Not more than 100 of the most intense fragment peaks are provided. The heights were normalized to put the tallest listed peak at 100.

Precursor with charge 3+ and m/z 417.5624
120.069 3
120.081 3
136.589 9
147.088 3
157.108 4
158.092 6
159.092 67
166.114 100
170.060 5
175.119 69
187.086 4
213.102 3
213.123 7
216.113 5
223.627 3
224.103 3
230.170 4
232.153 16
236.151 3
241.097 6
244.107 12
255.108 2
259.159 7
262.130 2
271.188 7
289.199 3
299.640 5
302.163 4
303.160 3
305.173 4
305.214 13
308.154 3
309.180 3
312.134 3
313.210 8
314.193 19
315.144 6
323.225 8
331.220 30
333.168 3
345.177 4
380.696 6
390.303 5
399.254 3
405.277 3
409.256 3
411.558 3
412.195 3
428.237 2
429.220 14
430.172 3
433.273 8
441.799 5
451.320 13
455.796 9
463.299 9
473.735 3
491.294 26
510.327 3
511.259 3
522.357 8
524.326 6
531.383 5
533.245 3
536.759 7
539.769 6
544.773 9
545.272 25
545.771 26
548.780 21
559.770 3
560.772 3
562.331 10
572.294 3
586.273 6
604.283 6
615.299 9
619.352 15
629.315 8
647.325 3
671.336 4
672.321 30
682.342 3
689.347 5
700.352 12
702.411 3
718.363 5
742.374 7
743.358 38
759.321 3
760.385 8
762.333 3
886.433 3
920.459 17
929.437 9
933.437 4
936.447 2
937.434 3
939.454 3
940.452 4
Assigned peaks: y1 +R at 175.12, y2 +R at 331.22, y2++ at 166.11, y3++ +D at 223.63, y5 +GW at 689.35, y5++ at 345.18, y6 +A at 760.39, y6++ at 380.70, b1 +(tmtpro)-W at 491.29, b2 +A at 562.33, b3 +G at 619.35, b5 +WD at 920.46, y1-H2O at 157.11, y1-NH3 at 158.09, y2-H2O at 313.21, y2-NH3 at 314.19, y3-H2O at 428.24, y3-NH3 at 429.22, y4-NH3 at 615.30, y4-NH3++ at 308.15, y5-H2O at 671.34, y5-NH3 at 672.32, y6-H2O at 742.37, y6-NH3 at 743.36, a1 at 463.30, parent-H2O+++ at 411.56, int(GW-CO) at 216.11, int(GW) at 244.11, int(AGW) at 315.14, int(AGWD) at 430.17, imm W at 159.09, whole tag at 305.21
Proposed sequence: (tmtpro)-WAGWDRR, 99%
Error: +1.0 ppm | Matched intensity: 59% | Neutral mass: 1249.665 Da | Stretches of unproven order: none

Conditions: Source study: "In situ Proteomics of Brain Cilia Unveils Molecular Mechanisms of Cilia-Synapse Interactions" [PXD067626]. The sample comes from Mus musculus. Experimental condition: extract: streptavidin-enriched biotinylated proteins; fraction: fraction 11. Enzyme used for proteolysis: trypsin. Fragmentation technique: HCD.